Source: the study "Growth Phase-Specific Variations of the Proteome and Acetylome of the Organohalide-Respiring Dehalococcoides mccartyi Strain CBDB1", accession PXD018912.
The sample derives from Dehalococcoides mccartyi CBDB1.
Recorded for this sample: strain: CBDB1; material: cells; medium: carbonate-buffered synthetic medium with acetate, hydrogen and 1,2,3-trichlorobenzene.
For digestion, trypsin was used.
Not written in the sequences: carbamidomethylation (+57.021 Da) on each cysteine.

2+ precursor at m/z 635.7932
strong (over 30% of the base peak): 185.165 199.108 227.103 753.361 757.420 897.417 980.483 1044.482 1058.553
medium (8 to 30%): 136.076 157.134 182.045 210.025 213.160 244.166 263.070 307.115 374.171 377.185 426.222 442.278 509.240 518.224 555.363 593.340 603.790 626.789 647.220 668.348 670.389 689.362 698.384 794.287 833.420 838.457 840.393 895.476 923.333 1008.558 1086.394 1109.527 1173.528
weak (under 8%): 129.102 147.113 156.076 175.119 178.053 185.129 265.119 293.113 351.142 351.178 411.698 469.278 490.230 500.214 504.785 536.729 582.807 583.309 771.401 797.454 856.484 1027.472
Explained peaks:
* 129.102 = y1-H2O
* 147.113 = y1
* 199.108 = a2
* 227.103 = b2
* 374.171 = b3
* 377.185 = y7++
* 411.698 = y8-H2O++
* 490.230 = a5
* 500.214 = b5-H2O
* 509.240 = y5
* 518.224 = b5
* 603.790 = precursor-CH4SO++
* 626.789 = precursor-H2O++
* 689.362 = y7-CH4SO
* 753.361 = y7
* 833.420 = y9-CH4SO
* 840.393 = y8
* 897.417 = y9
* 980.483 = y10-CH4SO
* 1044.482 = y10
* 1109.527 = y11-CH4SO
* 1173.528 = y11
Suggested sequence: PEFGSPFSGM(ox)AK - very high
PTMs: oxidation on M10 | Molecular formula: C57H83N13O18S | Monoisotopic mass: 1269.5700 Da | Precursor error: +1.5 ppm | Intensity explained: 53% | From protein: Rubrerythrin diiron-binding domain-containing protein (cbdbA113, A0A916KLN1) | Location: 2-13 | Order not fixed by the main ion series: P6-F7, S8-A11